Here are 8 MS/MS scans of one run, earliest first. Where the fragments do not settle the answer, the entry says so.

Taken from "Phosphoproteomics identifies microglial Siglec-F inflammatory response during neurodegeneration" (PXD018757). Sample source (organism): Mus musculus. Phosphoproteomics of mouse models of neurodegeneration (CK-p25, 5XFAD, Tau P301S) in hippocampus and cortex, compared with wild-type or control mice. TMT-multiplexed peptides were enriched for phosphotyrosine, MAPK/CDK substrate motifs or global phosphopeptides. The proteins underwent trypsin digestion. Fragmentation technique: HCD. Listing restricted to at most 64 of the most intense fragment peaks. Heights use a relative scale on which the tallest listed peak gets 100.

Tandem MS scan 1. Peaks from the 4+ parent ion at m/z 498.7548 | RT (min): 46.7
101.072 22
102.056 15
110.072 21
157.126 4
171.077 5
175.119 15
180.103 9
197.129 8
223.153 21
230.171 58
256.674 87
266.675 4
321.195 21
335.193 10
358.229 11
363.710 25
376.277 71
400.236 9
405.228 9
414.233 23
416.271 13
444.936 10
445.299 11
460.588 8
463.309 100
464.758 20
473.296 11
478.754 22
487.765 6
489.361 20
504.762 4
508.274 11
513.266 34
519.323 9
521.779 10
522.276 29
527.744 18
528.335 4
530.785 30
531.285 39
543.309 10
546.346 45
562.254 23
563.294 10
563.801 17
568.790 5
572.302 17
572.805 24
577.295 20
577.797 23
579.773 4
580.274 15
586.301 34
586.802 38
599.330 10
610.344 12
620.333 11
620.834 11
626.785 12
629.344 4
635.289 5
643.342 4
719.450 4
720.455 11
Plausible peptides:
* (+229.16)-SRSPS(+79.97)TESQLM(+15.99)SK(+229.16) [75%]
* (+229.16)-SRS(+79.97)PSTESQLM(+15.99)SK(+229.16) [15%]
* (+229.16)-SRSPST(+79.97)ESQLM(+15.99)SK(+229.16) [5%]
Positional isomers that this scan does not fully resolve.
Peaks accounted for for the leading candidate: imm. Q (101.072) | imm. E (102.056) | y2-H2O++ (223.153) | intact tag (230.171) | b5-H3PO4++ (363.710) | y1 (376.277) | b6-H3PO4++ (414.233) | y2-H2O (445.299) | y2 (463.309) | b7-H3PO4++ (478.754) | b8-H3PO4++ (522.276) | b7++ (527.744) | b3-NH3 (543.309) | y3-CH4SO (546.346) | b8-H2O++ (562.254) | b9-H3PO4++ (586.301) | b9-H3PO4++ isotope (586.802) | y3 (610.344) | b9++ (635.289)

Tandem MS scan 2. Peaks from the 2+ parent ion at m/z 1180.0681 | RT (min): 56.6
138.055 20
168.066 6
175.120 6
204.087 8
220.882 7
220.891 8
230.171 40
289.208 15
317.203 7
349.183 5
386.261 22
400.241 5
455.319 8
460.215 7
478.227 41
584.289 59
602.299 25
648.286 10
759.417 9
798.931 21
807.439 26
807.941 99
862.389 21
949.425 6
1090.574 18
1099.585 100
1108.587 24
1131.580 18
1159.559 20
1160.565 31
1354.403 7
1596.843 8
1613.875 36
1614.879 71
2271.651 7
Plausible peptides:
* (+229.16)-SM(+15.99)S(+79.97)DPK(+229.16)PLSPTADESSR [90%]
* (+229.16)-S(+79.97)M(+15.99)SDPK(+229.16)PLSPTADESSR [10%]
Positional isomers that this scan does not fully resolve.
Peaks accounted for for the leading candidate: y1 (175.120) | intact tag (230.171) | a1 (289.208) | b1 (317.203) | y3 (349.183) | b2-CH4SO (400.241) | y4-H2O (460.215) | y4 (478.227) | b4-H3PO4 (648.286) | y13-NH3++ (798.931) | y13++ (807.439) | y8 (862.389) | y9 (949.425) | y11 (1159.559) | y13-NH3 (1596.843) | y13 (1613.875)

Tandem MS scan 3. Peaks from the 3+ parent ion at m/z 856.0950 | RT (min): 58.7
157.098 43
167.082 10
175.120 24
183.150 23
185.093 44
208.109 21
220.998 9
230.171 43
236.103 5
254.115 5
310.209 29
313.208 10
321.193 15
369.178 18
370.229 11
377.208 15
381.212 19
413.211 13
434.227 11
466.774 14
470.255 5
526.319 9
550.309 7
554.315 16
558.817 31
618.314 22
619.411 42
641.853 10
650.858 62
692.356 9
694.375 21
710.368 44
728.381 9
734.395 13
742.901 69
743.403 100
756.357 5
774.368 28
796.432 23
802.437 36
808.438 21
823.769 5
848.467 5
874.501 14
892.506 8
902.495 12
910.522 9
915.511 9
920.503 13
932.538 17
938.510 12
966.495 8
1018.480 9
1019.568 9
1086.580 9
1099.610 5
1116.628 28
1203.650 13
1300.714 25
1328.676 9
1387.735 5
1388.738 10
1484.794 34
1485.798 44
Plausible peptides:
* (+229.16)-M(+15.99)GPSSS(+79.97)PIPSPSPSPTDSK(+229.16)R [60%]
* (+229.16)-M(+15.99)GPSS(+79.97)SPIPSPSPSPTDSK(+229.16)R [35%]
Positional isomers that this scan does not fully resolve.
Peaks accounted for for the leading candidate: int PS-CO (157.098) | int PS-H2O (167.082) | y1 (175.120) | int PS (185.093) | intact tag (230.171) | y3++ (310.209) | int PSPS (369.178) | b2-CH4SO (370.229) | b1 (377.208) | b2 (434.227) | y6++ (466.774) | y8-NH3++ (550.309) | b4-CH4SO (554.315) | y8++ (558.817) | b4 (618.314) | y3 (619.411) | y10-H2O++ (641.853) | y10++ (650.858) | y11++ (694.375) | y12-NH3++ (734.395) | y12++ (742.901) | y12++ isotope (743.403) | b6-H3PO4 (774.368) | y6-NH3 (915.511) | y6 (932.538) | b8-CH4SO (1018.480) | y7 (1019.568) | y8-NH3 (1099.610) | y8 (1116.628) | y9 (1203.650) | y10 (1300.714) | y11 (1387.735) | y12 (1484.794) | y12 isotope (1485.798)

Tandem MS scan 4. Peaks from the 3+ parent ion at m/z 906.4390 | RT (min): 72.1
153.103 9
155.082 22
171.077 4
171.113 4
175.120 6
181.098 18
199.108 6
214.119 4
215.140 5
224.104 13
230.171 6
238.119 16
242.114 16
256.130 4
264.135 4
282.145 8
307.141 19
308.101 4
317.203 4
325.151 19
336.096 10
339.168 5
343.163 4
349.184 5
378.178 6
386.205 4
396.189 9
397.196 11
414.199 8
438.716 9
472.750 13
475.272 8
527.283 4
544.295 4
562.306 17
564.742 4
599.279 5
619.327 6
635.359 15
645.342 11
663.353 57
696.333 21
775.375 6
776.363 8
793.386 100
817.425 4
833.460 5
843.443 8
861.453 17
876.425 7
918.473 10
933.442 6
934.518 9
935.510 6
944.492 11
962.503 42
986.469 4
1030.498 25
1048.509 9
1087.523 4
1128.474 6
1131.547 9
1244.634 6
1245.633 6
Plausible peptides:
* (+229.16)-SGTSTPTTPGSTAITPGT(+79.97)PPSYSSR [99%]
Peaks accounted for: int PG (155.082) | int TP-CO (171.113) | y1 (175.120) | int TP-H2O (181.098) | int TP (199.108) | int IT (215.140) | int PGS-H2O (224.104) | intact tag (230.171) | int TPG-H2O (238.119) | int PGS (242.114) | int TPG (256.130) | int PPS-H2O (264.135) | int PPS (282.145) | b1 (317.203) | int PGT(+79.97) (336.096) | int TPGS (343.163) | y3 (349.184) | y7++ (397.196) | int PGSTA (414.199) | y8-H3PO4++ (438.716) | b3 (475.272) | int PGSTAI (527.283) | b4-H2O (544.295) | b4 (562.306) | y10++ (564.742) | y5 (599.279) | a5 (635.359) | b5-H2O (645.342) | b5 (663.353) | y6 (696.333) | y7-H2O (775.375) | y7-NH3 (776.363) | y7 (793.386) | a7 (833.460) | b7-H2O (843.443) | b7 (861.453) | y8-H3PO4 (876.425) | y9-H3PO4 (933.442) | b8-H2O (944.492) | b8 (962.503) | y10-H3PO4 (1030.498) | y10 (1128.474) | y11-H3PO4 (1131.547) | y12-H3PO4 (1244.634) | y12-H3PO4 isotope (1245.633)

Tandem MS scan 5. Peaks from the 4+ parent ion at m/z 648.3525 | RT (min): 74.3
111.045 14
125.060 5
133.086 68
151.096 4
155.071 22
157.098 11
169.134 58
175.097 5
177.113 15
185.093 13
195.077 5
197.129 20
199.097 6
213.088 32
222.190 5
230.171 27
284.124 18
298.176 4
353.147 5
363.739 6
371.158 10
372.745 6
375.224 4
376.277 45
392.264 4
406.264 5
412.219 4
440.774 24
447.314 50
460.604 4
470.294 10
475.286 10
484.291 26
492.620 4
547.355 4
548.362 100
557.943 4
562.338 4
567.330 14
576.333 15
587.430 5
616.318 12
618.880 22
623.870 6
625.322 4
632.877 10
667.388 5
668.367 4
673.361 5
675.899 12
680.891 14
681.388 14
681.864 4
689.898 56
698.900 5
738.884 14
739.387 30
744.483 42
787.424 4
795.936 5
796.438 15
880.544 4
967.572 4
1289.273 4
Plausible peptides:
* (+229.16)-K(+229.16)SHS(+79.97)SPSLNPDASPVTAK(+229.16) [75%]
* (+229.16)-K(+229.16)SHSS(+79.97)PSLNPDASPVTAK(+229.16) [15%]
Positional isomers that this scan does not fully resolve.
Peaks accounted for for the leading candidate: int SP-CO (157.098) | int PV-CO (169.134) | int SP (185.093) | int PV (197.129) | int PD (213.088) | intact tag (230.171) | int PDA (284.124) | int PSL (298.176) | y5-H2O++ (363.739) | int PDAS (371.158) | y5++ (372.745) | y1 (376.277) | b3++ (406.264) | int PSLN (412.219) | b4-H3PO4++ (440.774) | y2 (447.314) | b5-H3PO4++ (484.291) | y3 (548.362) | b7-H3PO4++ (576.333) | b1 (587.430) | b7++ (625.322) | b8-H3PO4++ (632.877) | b8++ (681.864) | b9-H3PO4++ (689.898) | b9++ (738.884) | y5 (744.483) | b11-H3PO4++ (795.936) | b4-H3PO4 (880.544) | b5-H3PO4 (967.572)

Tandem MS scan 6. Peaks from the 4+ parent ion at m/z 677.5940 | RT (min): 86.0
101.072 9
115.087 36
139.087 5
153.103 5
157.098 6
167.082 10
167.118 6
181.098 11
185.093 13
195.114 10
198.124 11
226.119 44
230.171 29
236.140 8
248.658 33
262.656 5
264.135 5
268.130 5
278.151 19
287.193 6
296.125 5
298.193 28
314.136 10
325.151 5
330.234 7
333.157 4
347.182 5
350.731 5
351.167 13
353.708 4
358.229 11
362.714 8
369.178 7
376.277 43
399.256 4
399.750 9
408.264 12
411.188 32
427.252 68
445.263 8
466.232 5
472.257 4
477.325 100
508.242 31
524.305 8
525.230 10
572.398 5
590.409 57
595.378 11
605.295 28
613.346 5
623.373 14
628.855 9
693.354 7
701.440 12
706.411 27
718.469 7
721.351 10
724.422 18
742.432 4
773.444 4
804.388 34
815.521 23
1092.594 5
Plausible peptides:
* (+229.16)-GAS(+79.97)PVTPSTT(+79.97)PPPPTDPQLTK(+229.16) [60%]
* (+229.16)-GAS(+79.97)PVTPS(+79.97)TTPPPPTDPQLTK(+229.16) [20%]
* (+229.16)-GAS(+79.97)PVTPST(+79.97)TPPPPTDPQLTK(+229.16) [10%]
Positional isomers that this scan does not fully resolve.
Peaks accounted for for the leading candidate: imm. Q (101.072) | int PS-CO (157.098) | int PS-H2O (167.082) | int PP-CO (167.118) | int PS (185.093) | int PP (195.114) | int PQ-CO (198.124) | int PQ (226.119) | intact tag (230.171) | b1 (287.193) | int PTD-H2O (296.125) | int PTD (314.136) | a2 (330.234) | y4-H2O++ (350.731) | b2 (358.229) | y1 (376.277) | y5-H2O++ (399.256) | y5-NH3++ (399.750) | y5++ (408.264) | int PPTD (411.188) | b3-H3PO4 (427.252) | y2 (477.325) | int PPPTD (508.242) | b4-H3PO4 (524.305) | b3 (525.230) | y3-H2O (572.398) | y3 (590.409) | int PPPPTD (605.295) | b5-H3PO4 (623.373) | a5 (693.354) | y4-NH3 (701.440) | y4 (718.469) | b5 (721.351) | b6-H3PO4 (724.422) | b6-H2O (804.388) | y5 (815.521)

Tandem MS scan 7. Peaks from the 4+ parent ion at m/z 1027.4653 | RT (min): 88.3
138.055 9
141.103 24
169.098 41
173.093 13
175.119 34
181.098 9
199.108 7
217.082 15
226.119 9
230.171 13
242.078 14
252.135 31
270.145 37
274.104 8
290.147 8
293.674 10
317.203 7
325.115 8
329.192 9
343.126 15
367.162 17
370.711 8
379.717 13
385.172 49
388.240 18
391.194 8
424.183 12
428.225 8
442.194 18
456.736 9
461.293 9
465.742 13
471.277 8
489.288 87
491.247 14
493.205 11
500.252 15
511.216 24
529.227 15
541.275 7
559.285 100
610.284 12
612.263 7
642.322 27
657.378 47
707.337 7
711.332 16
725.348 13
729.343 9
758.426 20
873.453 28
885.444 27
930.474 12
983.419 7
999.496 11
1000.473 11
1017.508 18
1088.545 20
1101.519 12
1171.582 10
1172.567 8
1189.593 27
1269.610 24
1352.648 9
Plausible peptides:
* (+229.16)-SATPATDGSATPATDGSVTPATDGSIT(+79.97)PATDGSVT(+79.97)PATDR [40%]
* (+229.16)-SATPATDGSATPATDGSVT(+79.97)PATDGSITPATDGSVT(+79.97)PATDR [25%]
* (+229.16)-SATPATDGSATPATDGSVTPATDGS(+79.97)ITPATDGSVT(+79.97)PATDR [10%]
* (+229.16)-SATPATDGSATPATDGS(+79.97)VTPATDGSITPATDGSVT(+79.97)PATDR [10%]
* something else [15%]
Positional isomers that this scan does not fully resolve.
Peaks accounted for for the leading candidate: int PA-CO (141.103) | int PA (169.098) | int AT (173.093) | y1 (175.119) | int TP-H2O (181.098) | int TP (199.108) | int TD (217.082) | intact tag (230.171) | int ATP-H2O (252.135) | int ATP (270.145) | int TDG (274.104) | y2 (290.147) | b1 (317.203) | int PATD (385.172) | b2 (388.240) | y3 (391.194) | int PATDG (442.194) | a3 (461.293) | b3-H2O (471.277) | b3 (489.288) | int PATDGS (529.227) | y5-H2O (541.275) | y5 (559.285) | y6-H3PO4 (642.322) | b5 (657.378) | b6 (758.426) | b7 (873.453) | y9-H3PO4 (885.444) | b8 (930.474) | y9 (983.419) | b9-H2O (999.496) | y10-H3PO4 (1000.473) | b9 (1017.508) | b10 (1088.545) | y11-H3PO4 (1101.519) | b11-H2O (1171.582) | y12-H3PO4 (1172.567) | b11 (1189.593) | y13-H3PO4 (1269.610)

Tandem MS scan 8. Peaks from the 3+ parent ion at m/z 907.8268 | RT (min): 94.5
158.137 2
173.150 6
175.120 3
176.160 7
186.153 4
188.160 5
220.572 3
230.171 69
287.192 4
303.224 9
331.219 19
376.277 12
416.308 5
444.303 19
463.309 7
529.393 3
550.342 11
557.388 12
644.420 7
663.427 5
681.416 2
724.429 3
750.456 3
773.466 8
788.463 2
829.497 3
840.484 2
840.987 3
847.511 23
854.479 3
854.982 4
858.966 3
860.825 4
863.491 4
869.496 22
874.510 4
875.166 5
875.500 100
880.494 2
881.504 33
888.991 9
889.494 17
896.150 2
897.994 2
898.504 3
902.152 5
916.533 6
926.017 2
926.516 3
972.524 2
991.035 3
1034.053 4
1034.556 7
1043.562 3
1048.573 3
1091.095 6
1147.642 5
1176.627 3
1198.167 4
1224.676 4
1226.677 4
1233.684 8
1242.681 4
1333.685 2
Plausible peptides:
* (+229.16)-TLLSETSSQSSK(+229.16)S(+79.97)PSLSSK(+229.16) [95%]
Peaks accounted for: intact tag (230.171) | a1 (303.224) | b1 (331.219) | y1 (376.277) | a2 (416.308) | b2 (444.303) | y2 (463.309) | a3 (529.393) | y3 (550.342) | b3 (557.388) | b4 (644.420) | y4 (663.427) | y10-H3PO4++ (724.429) | y5 (750.456) | b5 (773.466) | y11-H3PO4++ (788.463) | y6-H2O (829.497) | y6 (847.511) | b12++ (854.479) | b12++ isotope (854.982) | b6 (874.510) | precursor-H3PO4+++ (875.166) | y13-H3PO4++ (875.500) | b13-H3PO4++ (888.991) | b13-H3PO4++ isotope (889.494) | precursor-NH3+++ (902.152) | y7-H3PO4 (916.533) | y14-H3PO4++ (926.017) | y14-H3PO4++ isotope (926.516) | y16-H3PO4++ (1034.053) | y16-H3PO4++ isotope (1034.556) | b8 (1048.573) | b9 (1176.627)